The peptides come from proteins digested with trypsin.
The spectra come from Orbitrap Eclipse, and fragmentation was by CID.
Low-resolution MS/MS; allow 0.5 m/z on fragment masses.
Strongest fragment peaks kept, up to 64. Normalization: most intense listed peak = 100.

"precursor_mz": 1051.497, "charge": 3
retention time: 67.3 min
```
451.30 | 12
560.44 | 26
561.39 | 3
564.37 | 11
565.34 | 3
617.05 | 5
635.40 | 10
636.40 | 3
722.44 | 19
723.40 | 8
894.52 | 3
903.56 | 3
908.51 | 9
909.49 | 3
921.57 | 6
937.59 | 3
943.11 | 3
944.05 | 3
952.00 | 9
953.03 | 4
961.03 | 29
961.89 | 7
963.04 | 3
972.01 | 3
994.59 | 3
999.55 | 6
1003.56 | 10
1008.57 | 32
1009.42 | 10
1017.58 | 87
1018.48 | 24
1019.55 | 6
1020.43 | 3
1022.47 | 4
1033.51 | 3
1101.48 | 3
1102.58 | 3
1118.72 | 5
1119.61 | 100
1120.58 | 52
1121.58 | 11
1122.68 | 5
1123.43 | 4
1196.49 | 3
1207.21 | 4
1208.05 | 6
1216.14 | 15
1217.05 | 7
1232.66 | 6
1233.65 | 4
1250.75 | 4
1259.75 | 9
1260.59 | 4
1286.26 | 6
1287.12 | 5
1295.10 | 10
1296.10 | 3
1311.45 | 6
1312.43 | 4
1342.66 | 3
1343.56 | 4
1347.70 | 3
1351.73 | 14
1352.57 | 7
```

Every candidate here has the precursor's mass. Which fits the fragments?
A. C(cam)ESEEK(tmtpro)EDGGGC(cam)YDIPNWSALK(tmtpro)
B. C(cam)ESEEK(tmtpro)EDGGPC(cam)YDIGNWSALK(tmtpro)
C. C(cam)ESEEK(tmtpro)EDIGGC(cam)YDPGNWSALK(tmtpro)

Which one? A, C(cam)ESEEK(tmtpro)EDGGGC(cam)YDIPNWSALK(tmtpro).

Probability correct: 99%
Peak assignments: 451.30: y1, 560.44: y7²⁺, 564.37: y2, 565.34: y2+i, 635.40: y3, 636.40: y3+i, 722.44: y4, 723.40: y4+i, 908.51: y5, 909.49: y5+i, 921.57: y14²⁺, 952.00: b14-H2O²⁺, 961.03: b14²⁺, 1008.57: b15-H2O²⁺, 1017.58: b15²⁺, 1022.47: y6, 1102.58: y7-NH3, 1119.61: y7, 1120.58: y7+i, 1196.49: b7, 1216.14: b18²⁺, 1232.66: y8, 1233.65: y8+i, 1259.75: y17²⁺ or b19²⁺, 1295.10: b20²⁺, 1311.45: b8, 1312.43: b8+i, 1347.70: y9, 1351.73: b21²⁺